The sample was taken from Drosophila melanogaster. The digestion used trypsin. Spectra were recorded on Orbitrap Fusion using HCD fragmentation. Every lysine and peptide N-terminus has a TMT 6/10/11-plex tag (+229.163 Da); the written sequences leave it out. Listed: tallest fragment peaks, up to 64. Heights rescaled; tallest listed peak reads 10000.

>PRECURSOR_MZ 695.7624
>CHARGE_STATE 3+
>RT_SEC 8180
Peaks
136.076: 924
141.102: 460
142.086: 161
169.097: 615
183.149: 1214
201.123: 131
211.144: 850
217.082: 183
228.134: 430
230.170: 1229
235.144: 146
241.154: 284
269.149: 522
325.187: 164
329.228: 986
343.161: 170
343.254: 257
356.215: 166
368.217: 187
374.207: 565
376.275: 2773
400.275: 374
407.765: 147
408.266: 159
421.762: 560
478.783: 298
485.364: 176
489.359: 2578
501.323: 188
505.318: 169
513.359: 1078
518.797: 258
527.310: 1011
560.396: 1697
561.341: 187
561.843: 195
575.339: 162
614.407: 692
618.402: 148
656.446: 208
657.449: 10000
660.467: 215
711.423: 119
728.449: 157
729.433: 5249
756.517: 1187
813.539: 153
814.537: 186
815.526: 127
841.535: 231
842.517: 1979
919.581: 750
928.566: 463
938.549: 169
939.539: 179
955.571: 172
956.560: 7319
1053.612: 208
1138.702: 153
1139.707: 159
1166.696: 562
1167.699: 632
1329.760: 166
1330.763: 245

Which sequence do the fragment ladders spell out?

The precursor's neutral mass is 2084.265 Da, given m/z 695.7624 and charge 3+.

Reading from the C-terminal end, the y series starts at water plus a proton (19.018):
y1 376.275: +357.257 = K(+229.16)
y2 489.359: +113.084 = L/I
y3 560.396: +71.037 = A
y4 657.449: +97.053 = P
y5 756.517: +99.068 = V
y6 919.581: +163.064 = Y
From the end of the y ladder to the whole peptide (MH+): 1165.69 = residues left unassigned

b series | from N-terminus | start H+ (1.007):
b1 343.254: +342.247 = L/I with the terminal +229.16
b2 400.275: +57.021 = G
b3 513.359: +113.084 = L/I
b4 614.407: +101.048 = T
b5 729.433: +115.026 = D
b6 842.517: +113.084 = L/I
b7 956.560: +114.043 = N
b8 1053.612: +97.052 = P
b9 1166.696: +113.084 = L/I
b10 1329.760: +163.064 = Y

The matching sequence is LGITDINPLYVPALK, which has a calculated mass of 2084.265 Da. Note that the steps do not separate L from I.

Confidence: very high
Assignments: {"y1": 376.275, "y2": 489.359, "y3": 560.396, "y4": 657.449, "y4++": 329.228, "y5": 756.517, "y6": 919.581, "b1": 343.254, "b2": 400.275, "b3": 513.359, "b4": 614.407, "b5": 729.433, "b6": 842.517, "b7": 956.560, "b8": 1053.612, "b9": 1166.696, "b10": 1329.760, "b5-H2O": 711.423, "b7-H2O": 938.549, "b7-NH3": 939.539, "a3": 485.364, "a7": 928.566, "a9": 1138.702, "int PA-CO": 141.102, "int PA": 169.097, "int PL-CO": 183.149, "int PL": 211.144, "int TD": 217.082, "int IN": 228.134, "int INP": 325.187, "int DIN": 343.161, "int PLY": 374.207, "imm Y": 136.076, "whole tag": 230.170, "a9 isotope": 1139.707, "b9 isotope": 1167.699, "b10 isotope": 1330.763}